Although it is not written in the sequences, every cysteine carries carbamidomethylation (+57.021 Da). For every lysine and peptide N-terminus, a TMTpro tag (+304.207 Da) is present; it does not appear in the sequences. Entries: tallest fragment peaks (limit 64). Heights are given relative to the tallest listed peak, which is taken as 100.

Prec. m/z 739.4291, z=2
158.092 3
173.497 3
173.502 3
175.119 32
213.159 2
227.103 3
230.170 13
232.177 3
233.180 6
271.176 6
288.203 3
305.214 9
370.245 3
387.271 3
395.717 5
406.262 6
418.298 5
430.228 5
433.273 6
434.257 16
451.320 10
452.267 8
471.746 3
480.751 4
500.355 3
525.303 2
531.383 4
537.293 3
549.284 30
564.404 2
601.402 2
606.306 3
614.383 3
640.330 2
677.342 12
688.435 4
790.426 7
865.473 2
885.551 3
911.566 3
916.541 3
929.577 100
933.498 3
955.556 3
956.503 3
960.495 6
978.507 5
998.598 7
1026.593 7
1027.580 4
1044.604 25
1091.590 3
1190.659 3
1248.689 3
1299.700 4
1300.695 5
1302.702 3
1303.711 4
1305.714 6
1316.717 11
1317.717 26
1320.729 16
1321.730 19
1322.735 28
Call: EDGAISTIVLR (99%)
Modifications: only the fixed ones | Theoretical neutral mass: 1476.8472 Da | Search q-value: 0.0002 | From protein: T-complex protein 1 subunit theta (Cct8, D4ACB8) | Residues the ladder does not order: none
Matched peaks:
y1	175.119
y2	288.203
y3	387.271
y4	500.355
y5	601.402
y6	688.435
y9	929.577
y10	1044.604
b1	434.257
b2	549.284
b3	606.306
b4	677.342
b5	790.426
b7	978.507
b8	1091.590
b9	1190.659
y1-NH3	158.092
y2-NH3	271.176
y3-NH3	370.245
y9-H2O	911.566
y10-H2O	1026.593
y10-NH3	1027.580
b7-H2O	960.495
a1	406.262
int. IV	213.159
intact tag	305.214

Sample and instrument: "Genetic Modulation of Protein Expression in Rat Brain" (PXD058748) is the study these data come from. Sample origin: Rattus norvegicus. Conditions of this sample: material: whole brain. Protease: trypsin. Which instrument and fragmentation? Orbitrap Fusion and HCD.